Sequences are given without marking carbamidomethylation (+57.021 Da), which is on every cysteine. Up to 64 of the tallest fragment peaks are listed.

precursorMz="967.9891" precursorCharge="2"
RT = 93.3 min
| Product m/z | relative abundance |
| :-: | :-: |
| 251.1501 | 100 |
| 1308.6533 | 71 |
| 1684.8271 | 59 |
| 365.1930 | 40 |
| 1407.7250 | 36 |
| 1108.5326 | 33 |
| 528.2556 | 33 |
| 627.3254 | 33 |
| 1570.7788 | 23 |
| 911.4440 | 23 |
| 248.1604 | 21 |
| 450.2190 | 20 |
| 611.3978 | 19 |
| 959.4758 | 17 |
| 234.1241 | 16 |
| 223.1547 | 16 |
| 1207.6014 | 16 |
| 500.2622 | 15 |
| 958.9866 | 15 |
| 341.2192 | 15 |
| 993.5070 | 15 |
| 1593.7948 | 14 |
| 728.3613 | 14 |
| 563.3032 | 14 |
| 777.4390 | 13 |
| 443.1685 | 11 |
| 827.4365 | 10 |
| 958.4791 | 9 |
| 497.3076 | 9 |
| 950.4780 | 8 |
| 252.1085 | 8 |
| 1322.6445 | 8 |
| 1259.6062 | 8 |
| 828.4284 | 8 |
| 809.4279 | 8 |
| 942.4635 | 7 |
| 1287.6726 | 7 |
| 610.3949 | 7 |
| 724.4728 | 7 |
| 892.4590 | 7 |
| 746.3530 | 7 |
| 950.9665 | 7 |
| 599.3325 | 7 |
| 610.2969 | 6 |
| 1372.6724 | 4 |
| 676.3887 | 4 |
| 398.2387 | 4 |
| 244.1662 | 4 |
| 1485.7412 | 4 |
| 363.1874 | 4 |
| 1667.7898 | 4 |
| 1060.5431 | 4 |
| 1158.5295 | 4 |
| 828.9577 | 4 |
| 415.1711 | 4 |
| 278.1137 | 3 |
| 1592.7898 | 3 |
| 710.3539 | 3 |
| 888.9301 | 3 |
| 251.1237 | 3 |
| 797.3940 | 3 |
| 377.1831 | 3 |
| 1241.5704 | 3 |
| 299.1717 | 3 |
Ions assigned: 248.1604 is y2 +TK; 363.1874 is y3 +D; 450.2190 is y4 +S; 563.3032 is y5 +L; 676.3887 is y6 +L; 777.4390 is y7 +T; 892.4590 is y8 +D; 993.5070 is y9 +T; 1108.5326 is y10 +D; 1207.6014 is y11 +V; 1308.6533 is y12 +T; 1407.7250 is y13 +V; 1570.7788 is y14 +Y; 1684.8271 is y15 +N; 911.4440 is y16^2+ +H; 251.1501 is b2 +LH; 365.1930 is b3 +N; 528.2556 is b4 +Y; 627.3254 is b5 +V; 827.4365 is b7 +TV; 942.4635 is b8 +D; 1158.5295 is b10 +TD; 1372.6724 is b12 +TL; 1485.7412 is b13 +L; 1667.7898 is y15-17; 610.2969 is b5-17; 710.3539 is b6-18; 809.4279 is b7-18; 1241.5704 is b11-18; 223.1547 is a2; 500.2622 is a4; 599.3325 is a5; 958.9866 is precursor-18^2+; 959.4758 is precursor-17^2+; 252.1085 is internal HN; 278.1137 is internal NY; 377.1831 is internal NYV; 415.1711 is internal HNY
Match: LHNYVTVDTDTLLSDTK - very high
Mods: none; Elemental formula: C84H135N21O31; Mass error: +0.2 ppm; Share of listed intensity explained: 77%; Bonds covered: 15 of 16; From protein: Importin-7 (IPO7, O95373); Location: 697-713; Precursor neutral mass: 1933.964 Da

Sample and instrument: The sample derives from Homo sapiens. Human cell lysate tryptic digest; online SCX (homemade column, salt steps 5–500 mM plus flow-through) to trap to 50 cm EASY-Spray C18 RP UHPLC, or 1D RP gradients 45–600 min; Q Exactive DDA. Experimental condition: run type: fraction series; material: cell lysate tryptic digest; method: 2D SCX-RP UHPLC-MS/MS, long gradients; fraction: SCX 50 mM salt step. The technique used to fragment the peptides was HCD.